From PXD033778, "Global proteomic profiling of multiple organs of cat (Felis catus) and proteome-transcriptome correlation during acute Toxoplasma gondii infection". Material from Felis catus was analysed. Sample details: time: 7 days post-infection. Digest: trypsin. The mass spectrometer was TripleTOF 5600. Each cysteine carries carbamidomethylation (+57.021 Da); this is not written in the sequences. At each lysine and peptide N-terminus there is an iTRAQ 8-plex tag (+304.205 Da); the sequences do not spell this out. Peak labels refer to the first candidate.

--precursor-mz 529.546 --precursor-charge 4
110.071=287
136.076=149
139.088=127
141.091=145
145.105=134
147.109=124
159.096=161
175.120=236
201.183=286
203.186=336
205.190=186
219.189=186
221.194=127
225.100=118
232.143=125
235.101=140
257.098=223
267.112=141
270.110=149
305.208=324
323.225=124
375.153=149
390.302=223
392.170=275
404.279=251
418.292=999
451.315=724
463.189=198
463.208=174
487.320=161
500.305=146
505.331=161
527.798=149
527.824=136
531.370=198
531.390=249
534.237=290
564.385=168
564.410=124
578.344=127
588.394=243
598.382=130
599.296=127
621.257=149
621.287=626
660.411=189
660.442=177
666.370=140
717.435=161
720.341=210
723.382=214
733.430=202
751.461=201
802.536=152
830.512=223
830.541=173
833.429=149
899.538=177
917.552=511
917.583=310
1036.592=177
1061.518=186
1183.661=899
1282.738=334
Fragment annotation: immonium H 110.07, y1+ 175.12, internal-SH 225.10, y2+ 232.14, a1+ 390.30, y3+ 392.17, b1+ 418.29, y4+ 463.21, b2+ 531.39, y5+ 534.24, y6+ 621.29, b3+ 660.41, b4+ 717.44, y7+ 720.34, a5+ 802.54, b5+ 830.54, y8+ 833.43, b6-H2O+ 899.54, b6+ 917.55, b7-H2O+ 1036.59, b8+ 1183.66, b9+ 1282.74
Plausible peptides:
- LIEGLSHEVIVSAACGR | 99%
PTMs: only the fixed ones | Explained intensity: 46% | Bonds covered: 15 of 16 | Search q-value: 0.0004 | Source protein: Regulator of chromosome condensation 2 (RCC2, A0ABI8AE57) | Protein positions: 223-239 | Observed mass: 2114.155 Da | Stretches of unproven order: H7-E8